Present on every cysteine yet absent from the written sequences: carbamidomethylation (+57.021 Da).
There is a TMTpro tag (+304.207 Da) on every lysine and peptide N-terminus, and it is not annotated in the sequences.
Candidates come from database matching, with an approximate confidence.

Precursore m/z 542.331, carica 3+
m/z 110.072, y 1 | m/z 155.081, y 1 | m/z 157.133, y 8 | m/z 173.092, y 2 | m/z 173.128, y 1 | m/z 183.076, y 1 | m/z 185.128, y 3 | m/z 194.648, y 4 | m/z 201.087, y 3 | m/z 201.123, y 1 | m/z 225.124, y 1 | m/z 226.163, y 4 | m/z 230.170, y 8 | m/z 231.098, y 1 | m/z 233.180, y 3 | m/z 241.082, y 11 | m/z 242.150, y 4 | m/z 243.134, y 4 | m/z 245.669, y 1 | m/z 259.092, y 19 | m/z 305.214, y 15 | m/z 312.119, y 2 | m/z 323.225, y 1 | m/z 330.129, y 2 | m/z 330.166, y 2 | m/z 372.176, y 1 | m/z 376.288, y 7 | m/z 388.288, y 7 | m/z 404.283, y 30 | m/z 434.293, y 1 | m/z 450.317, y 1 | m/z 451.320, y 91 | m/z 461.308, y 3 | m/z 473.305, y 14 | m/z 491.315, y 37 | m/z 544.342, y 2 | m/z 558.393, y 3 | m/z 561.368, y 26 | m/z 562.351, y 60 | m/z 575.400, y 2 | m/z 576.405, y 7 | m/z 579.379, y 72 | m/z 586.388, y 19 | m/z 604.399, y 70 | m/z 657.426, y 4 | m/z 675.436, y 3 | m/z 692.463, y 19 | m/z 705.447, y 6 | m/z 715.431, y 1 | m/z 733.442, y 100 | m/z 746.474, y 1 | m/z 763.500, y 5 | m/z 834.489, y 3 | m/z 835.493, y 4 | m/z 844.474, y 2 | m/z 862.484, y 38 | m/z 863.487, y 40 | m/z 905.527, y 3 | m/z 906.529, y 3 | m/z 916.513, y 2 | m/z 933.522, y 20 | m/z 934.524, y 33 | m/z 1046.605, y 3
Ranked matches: {"VSLEEALQK": "99%"}
Chemical formula: C60[13C]14H127N13[15N]4O22
Bonds covered: 8 of 8
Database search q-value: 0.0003
Protein match: Plectin isoform X1 (LOC103048428, A0A9F3QTW4)
Residues: 4415-4423
Species: Python bivittatus
Measured neutral mass: 1623.971 Da
Annotated peaks:
157.133 → int. AL-CO
173.092 → int. EA-CO
173.128 → int. SL-CO
183.076 → int. EA-H2O
185.128 → int. AL
201.087 → int. EA
201.123 → int. SL
225.124 → int. LE-H2O
226.163 → y1(2+)
231.098 → int. EE-CO
241.082 → int. EE-H2O
242.150 → int. LQ
243.134 → int. LE
259.092 → int. EE
305.214 → whole tag
312.119 → int. EEA-H2O
330.129 → int. EEA
330.166 → int. SLE
372.176 → int. LEE
376.288 → a1
404.283 → b1
434.293 → y1-NH3
451.320 → y1
473.305 → b2-H2O
491.315 → b2
561.368 → y2-H2O
562.351 → y2-NH3
576.405 → a3
579.379 → y2
586.388 → b3-H2O
604.399 → b3
675.436 → y3-NH3
692.463 → y3
705.447 → a4
715.431 → b4-H2O
733.442 → b4
746.474 → y4-NH3
763.500 → y4
834.489 → a5
844.474 → b5-H2O
862.484 → b5
863.487 → b5 13C
905.527 → a6
906.529 → a6 13C
933.522 → b6
1046.605 → b7

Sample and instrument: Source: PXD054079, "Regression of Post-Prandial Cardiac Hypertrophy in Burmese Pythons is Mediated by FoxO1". Taxonomy: Python bivittatus. Conditions of this sample: material: heart ventricle tissue; mixed: pooled feeding timepoints (TMT multiplex). Protein digestion was performed with trypsin. Analysis was carried out on Q Exactive HF-X. The peak lists were processed by MaxQuant, which moves fragments of known charge to their 1+ m/z.